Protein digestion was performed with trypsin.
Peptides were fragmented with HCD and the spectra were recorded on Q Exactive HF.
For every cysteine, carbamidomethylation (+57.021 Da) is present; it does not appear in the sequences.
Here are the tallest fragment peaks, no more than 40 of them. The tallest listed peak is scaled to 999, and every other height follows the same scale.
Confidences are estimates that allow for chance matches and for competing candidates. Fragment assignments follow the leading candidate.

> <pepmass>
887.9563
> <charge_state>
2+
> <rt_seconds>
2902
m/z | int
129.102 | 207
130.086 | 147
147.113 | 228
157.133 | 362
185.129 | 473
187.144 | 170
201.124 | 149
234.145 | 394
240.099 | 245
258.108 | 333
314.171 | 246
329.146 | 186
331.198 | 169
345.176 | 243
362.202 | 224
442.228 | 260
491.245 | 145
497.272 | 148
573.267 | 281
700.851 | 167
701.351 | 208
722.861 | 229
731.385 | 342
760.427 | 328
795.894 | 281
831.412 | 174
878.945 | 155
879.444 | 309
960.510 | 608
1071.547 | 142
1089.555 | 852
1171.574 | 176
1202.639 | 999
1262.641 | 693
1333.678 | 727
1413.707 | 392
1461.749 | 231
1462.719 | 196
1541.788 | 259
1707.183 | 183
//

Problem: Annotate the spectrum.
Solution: y1 at 147.113, y2 at 234.145, y3 at 362.202, y4 at 491.245, y6 at 760.427, y8 at 960.510, y9 at 1089.555, y10 at 1202.639, y11 at 1333.678, y12 at 1461.749, y13++ at 795.894, y14++ at 831.412, b2 at 185.129, b3 at 314.171, b4 at 442.228, b5 at 573.267, b10 at 1171.574, b12 at 1413.707, y1-H2O at 129.102, y1-NH3 at 130.086, y3-NH3 at 345.176, y9-H2O at 1071.547, y12-NH3++ at 722.861, a2 at 157.133, prec-H2O++ at 878.945, prec-NH3++ at 879.444, internal EQ-H2O at 240.099, internal EQ at 258.108, internal AEQ at 329.146

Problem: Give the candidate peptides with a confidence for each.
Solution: LAEQMLEAERIEQSK
Probability correct: 0.99

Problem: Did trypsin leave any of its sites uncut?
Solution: Missed cleavage count: 1; located after R10.

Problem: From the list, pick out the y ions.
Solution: y1, y2, y3, y4, y6, y8, y9, y10, y11, y12, y13 and y14.

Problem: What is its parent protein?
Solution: Mitochondrial import inner membrane translocase subunit TIM50-C (ttm50, Q9W4V8), residues 399 to 413.

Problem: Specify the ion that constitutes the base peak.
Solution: mz=1202.639; ion=y10; description=the last 10 residues (LEAERIEQSK), charge 1+